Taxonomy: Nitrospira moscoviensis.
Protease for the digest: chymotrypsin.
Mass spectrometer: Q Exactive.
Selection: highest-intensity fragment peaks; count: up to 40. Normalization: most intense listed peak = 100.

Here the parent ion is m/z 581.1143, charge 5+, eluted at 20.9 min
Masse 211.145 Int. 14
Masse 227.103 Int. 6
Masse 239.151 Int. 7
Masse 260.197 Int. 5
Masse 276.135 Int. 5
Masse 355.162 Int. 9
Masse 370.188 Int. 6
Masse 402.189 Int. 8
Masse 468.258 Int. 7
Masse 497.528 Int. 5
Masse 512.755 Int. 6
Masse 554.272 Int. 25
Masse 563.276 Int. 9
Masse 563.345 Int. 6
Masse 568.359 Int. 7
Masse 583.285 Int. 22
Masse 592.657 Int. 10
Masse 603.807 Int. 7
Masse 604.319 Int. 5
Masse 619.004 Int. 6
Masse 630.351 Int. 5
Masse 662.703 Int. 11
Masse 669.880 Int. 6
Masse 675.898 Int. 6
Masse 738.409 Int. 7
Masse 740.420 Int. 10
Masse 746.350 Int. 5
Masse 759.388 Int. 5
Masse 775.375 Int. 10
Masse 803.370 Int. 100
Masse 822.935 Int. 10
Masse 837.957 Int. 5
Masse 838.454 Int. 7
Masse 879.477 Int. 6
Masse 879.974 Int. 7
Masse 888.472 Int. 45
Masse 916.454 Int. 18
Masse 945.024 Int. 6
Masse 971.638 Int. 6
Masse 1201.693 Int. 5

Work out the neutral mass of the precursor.
Result 2900.535 Da; calc: (m/z − 1.00728) × 5.

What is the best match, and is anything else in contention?
VRPDDYGIPITAQHHDDKTVRNIKL [99%]

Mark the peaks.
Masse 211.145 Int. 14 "IP internal"
Masse 227.103 Int. 6 "none"
Masse 239.151 Int. 7 "b2-NH3"
Masse 260.197 Int. 5 "y2"
Masse 276.135 Int. 5 "none"
Masse 355.162 Int. 9 "none"
Masse 370.188 Int. 6 "none"
Masse 402.189 Int. 8 "b7++"
Masse 468.258 Int. 7 "b4"
Masse 497.528 Int. 5 "none"
Masse 512.755 Int. 6 "none"
Masse 554.272 Int. 25 "none"
Masse 563.276 Int. 9 "none"
Masse 563.345 Int. 6 "none"
Masse 568.359 Int. 7 "none"
Masse 583.285 Int. 22 "b5"
Masse 592.657 Int. 10 "y15+++"
Masse 603.807 Int. 7 "none"
Masse 604.319 Int. 5 "none"
Masse 619.004 Int. 6 "none"
Masse 630.351 Int. 5 "y16+++"
Masse 662.703 Int. 11 "y17+++"
Masse 669.880 Int. 6 "y11++"
Masse 675.898 Int. 6 "none"
Masse 738.409 Int. 7 "y12++"
Masse 740.420 Int. 10 "none"
Masse 746.350 Int. 5 "b6"
Masse 759.388 Int. 5 "none"
Masse 775.375 Int. 10 "a7"
Masse 803.370 Int. 100 "b7"
Masse 822.935 Int. 10 "none"
Masse 837.957 Int. 5 "y14++"
Masse 838.454 Int. 7 "y14++ iso1"
Masse 879.477 Int. 6 "y15-H2O++"
Masse 879.974 Int. 7 "y15-NH3++"
Masse 888.472 Int. 45 "none"
Masse 916.454 Int. 18 "b8"
Masse 945.024 Int. 6 "y16++"
Masse 971.638 Int. 6 "y8"
Masse 1201.693 Int. 5 "y10"